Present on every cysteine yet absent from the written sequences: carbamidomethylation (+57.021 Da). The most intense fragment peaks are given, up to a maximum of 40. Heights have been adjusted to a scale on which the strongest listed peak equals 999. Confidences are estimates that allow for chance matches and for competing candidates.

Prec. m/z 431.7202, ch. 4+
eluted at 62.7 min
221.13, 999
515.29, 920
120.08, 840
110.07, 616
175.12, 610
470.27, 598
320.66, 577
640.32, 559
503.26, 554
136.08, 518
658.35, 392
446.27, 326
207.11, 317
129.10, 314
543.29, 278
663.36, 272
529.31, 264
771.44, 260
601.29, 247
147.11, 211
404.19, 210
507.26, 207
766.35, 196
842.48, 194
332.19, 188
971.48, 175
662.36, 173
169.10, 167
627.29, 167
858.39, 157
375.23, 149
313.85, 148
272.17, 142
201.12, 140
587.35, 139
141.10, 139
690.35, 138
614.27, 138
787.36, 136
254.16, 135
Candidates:
#1 IDRLTDEGAIHVNDR 0.90
Modified residues: none; Formula: C71H118N24O26; Share of listed intensity explained: 27%; Bonds covered: 5 of 14; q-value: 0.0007; Protein's organism: Mus musculus; Measured neutral mass: 1722.852 Da; Residues whose order the peaks leave open: I1-A9, N13-D14
Peak annotations: 110.07 [imm H] | 175.12 [y_1] | 201.12 [a_2] | 320.66 [y_5^2+] | 404.19 [y_3] | 503.26 [y_4] | 640.32 [y_5] | 971.48 [b_9]

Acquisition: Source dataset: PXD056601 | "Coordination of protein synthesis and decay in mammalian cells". Sample species: Mus musculus. The digesting enzyme was trypsin. MS instrument: Orbitrap Exploris 480 | fragmentation: HCD.